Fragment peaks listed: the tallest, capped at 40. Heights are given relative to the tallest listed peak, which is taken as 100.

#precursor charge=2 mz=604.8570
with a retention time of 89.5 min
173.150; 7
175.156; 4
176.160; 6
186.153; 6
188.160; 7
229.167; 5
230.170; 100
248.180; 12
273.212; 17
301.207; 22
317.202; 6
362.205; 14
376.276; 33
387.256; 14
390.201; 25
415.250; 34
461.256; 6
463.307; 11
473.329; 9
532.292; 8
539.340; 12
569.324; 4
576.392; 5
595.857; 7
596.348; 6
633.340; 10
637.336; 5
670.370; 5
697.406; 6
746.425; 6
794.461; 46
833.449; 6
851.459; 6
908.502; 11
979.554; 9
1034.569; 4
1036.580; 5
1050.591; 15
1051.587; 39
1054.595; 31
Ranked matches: {"(+229.16)-ANPGTYK(+229.16)": "almost certain"}
Modifications: a TMT 6/10/11-plex tag on the N-terminus and a TMT 6/10/11-plex tag on K7 | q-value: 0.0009 | Source protein: BOS complex subunit NOMO3 (NOMO3, P69849) | Taxon: Homo sapiens
Peak identities:
  230.17 whole tag
  794.46 y5
  415.25 b2
  376.28 y1
  301.21 b1
  273.21 a1
  387.26 a2
  539.34 y2
  908.50 y6
  697.41 y4
  596.35 prec-NH3²⁺
  670.37 b5
  569.32 b4

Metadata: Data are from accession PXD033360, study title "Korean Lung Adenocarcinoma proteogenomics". The origin of the sample is Homo sapiens. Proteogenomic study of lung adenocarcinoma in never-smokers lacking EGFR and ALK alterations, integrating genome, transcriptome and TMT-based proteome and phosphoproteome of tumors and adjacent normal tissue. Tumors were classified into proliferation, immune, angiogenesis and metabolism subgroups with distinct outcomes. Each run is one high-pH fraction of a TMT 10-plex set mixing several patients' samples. Conditions of this sample: material: lung tissue; clinical group: never-smoker lung adenocarcinoma without EGFR or ALK alteration; extract: tryptic peptides, high-pH reversed-phase fraction, global proteome; fraction: 2. Digestion was done with trypsin. Fragment spectra were generated by HCD and measured on Q Exactive.